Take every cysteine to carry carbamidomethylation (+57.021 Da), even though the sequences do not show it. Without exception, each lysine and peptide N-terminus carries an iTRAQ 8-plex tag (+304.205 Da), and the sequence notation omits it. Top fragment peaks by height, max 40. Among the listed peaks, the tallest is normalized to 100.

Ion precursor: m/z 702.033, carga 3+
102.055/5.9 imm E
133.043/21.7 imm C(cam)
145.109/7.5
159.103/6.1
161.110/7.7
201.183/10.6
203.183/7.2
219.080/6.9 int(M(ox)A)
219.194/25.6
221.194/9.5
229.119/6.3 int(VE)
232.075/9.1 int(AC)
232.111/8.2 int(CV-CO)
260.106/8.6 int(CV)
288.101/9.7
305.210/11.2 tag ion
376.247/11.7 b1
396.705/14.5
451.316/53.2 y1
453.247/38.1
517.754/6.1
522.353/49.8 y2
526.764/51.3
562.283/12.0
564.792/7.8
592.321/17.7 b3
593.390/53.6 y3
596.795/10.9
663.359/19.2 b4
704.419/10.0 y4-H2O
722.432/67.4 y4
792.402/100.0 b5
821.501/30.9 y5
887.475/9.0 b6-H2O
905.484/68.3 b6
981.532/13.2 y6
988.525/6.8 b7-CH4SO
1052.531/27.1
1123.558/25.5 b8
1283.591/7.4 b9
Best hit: ATDAELM(ox)ACVEAAK - almost certain
Modified residues: oxidation on M7
Calculated mass: 2103.0802 Da
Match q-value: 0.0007
Protein: Uncharacterized protein (PTTT1_LOCUS3640, A0A8J9X0G5)
Organism: Phaeodactylum tricornutum

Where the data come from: This one is from Phaeodactylum tricornutum. Conditions of this sample: material: cells. The proteins had been digested by trypsin. Measurements were performed with LTQ Orbitrap Velos as the instrument.